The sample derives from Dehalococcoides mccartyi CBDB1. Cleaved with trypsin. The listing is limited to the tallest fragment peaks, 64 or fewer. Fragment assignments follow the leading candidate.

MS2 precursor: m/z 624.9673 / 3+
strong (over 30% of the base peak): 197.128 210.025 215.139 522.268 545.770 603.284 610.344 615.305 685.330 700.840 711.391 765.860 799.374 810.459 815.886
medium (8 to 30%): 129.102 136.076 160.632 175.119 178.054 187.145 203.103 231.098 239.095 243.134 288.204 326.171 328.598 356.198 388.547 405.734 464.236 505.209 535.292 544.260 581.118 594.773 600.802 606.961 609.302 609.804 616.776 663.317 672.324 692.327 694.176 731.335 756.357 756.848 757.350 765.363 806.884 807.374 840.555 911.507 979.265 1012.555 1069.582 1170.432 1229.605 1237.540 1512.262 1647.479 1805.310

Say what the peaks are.
y1+ +R = 175.119 | y2+ +L = 288.204 | y5+ +GQH = 610.344 | y6+ +T = 711.391 | y6++ = 356.198 | y7+ +V = 810.459 | y7++ = 405.734 | y8+ +T = 911.507 | y9+ +T = 1012.555 | y10+ +G = 1069.582 | y10++ = 535.292 | y11+ +C(+57.02) = 1229.605 | y11++ = 615.305 | y12++ +N = 672.324 | y13++ +G = 700.840 | y14++ +E = 765.363 | y15++ +T = 815.886 | y15+++ = 544.260 | b2+ +EL = 243.134 | y12-H2O++ = 663.317 | y13-NH3++ = 692.327 | y14-H2O++ = 756.357 | y14-NH3++ = 756.848 | y15-H2O++ = 806.884 | y15-NH3++ = 807.374 | b3-H2O+ = 326.171 | a2+ = 215.139 | TT internal = 203.103 | TE internal = 231.098 | y14++ 13C = 765.860

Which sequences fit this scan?
ELTEGNC(+57.02)GTTVTGQHLR (99%)